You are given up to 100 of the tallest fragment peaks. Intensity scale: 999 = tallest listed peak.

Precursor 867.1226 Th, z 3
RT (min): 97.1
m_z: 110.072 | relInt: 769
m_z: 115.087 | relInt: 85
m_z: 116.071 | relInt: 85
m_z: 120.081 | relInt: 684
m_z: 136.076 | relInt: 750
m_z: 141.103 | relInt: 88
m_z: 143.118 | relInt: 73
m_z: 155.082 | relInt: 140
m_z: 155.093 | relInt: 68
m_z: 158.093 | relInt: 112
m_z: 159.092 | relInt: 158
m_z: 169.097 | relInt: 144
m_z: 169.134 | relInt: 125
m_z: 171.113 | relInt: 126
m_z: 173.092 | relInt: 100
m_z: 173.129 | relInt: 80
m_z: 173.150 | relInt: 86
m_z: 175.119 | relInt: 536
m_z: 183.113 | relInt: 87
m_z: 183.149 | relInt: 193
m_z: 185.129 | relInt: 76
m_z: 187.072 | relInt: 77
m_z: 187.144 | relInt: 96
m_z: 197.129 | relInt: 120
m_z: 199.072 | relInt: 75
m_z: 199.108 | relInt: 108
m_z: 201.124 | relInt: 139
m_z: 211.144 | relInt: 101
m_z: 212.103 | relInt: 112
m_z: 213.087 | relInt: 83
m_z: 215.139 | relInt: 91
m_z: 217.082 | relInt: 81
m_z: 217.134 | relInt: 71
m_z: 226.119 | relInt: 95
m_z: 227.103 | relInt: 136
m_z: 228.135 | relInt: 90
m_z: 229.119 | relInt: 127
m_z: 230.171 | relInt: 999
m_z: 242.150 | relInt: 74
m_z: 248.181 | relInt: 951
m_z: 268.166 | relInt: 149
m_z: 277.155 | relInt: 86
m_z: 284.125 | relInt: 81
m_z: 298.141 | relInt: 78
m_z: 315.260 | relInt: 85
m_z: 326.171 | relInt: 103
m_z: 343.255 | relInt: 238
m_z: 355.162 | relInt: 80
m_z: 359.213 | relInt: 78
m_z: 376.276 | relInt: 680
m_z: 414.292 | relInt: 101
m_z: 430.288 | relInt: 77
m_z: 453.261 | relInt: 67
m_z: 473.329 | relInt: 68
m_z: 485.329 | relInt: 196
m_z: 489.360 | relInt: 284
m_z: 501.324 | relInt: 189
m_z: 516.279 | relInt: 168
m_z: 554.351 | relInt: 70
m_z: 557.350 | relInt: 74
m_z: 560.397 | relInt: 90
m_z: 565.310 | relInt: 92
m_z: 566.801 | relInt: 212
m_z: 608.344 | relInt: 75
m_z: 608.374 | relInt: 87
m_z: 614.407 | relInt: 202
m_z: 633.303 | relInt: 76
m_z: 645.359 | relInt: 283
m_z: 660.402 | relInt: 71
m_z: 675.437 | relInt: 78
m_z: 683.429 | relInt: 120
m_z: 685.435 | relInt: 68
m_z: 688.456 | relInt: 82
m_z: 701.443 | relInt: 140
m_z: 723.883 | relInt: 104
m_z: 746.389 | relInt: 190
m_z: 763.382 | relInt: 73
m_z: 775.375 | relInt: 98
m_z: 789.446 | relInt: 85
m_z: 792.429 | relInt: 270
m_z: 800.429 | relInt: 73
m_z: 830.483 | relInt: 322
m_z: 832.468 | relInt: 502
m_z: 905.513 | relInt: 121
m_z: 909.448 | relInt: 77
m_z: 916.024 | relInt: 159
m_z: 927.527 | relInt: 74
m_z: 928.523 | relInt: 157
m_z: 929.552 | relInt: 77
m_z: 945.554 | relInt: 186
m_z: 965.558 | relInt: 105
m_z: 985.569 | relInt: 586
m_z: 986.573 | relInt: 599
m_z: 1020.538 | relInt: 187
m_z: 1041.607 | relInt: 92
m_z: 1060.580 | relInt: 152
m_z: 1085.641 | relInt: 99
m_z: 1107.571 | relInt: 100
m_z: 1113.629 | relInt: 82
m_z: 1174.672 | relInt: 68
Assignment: (+229.16)-LAAC(+57.02)FLDSM(+15.99)ATLDIPAVGYGIR
Conf.: 0.99
Formula: C113[13C]4H188N27[15N]O34S2 | Calculated mass: 2598.3389 Da | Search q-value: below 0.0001 | Precursor neutral mass: 2598.346 Da
Identified fragments: 120.081 [F immonium], 136.076 [Y immonium], 158.093 [y1-NH3], 175.119 [y1], 228.135 [AVG internal], 230.171 [cleaved tag], 268.166 [PAV internal], 315.260 [a1], 326.171 [DIP internal], 343.255 [b1], 414.292 [b2], 485.329 [b3], 565.310 [y5], 645.359 [b4], 792.429 [b5], 832.468 [y8], 905.513 [b6], 928.523 [y9-NH3], 945.554 [y9], 1020.538 [b7], 1060.580 [y10], 1107.571 [b8]

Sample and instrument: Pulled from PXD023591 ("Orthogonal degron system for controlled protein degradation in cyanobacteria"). Sample species: Synechococcus elongatus PCC 7942 = FACHB-805. The study installs and optimizes an orthogonal degron system for inducible, controlled protein degradation in the cyanobacterium Synechococcus elongatus PCC 7942. Proteome-wide effects were assessed by TMT-labelled quantitative proteomics comparing uninduced cultures with cultures induced for 2 h and 4 h, three replicates each, all multiplexed in one run. Acetone precipitation, TFE-assisted reduction/alkylation, trypsin/LysC digestion, C18 StageTip cleanup, TMT labelling and pooling; nanoLC C18 125-min gradient on Q Exactive HF-X, top-15 HCD DDA. The sample: strain: PCC 7942; method: TMT labelling, nanoLC-MS/MS Q Exactive HF-X, HCD DDA; mixed conditions: uninduced, 2 h induced, 4 h induced degron system (3 replicates each). Digestion: trypsin.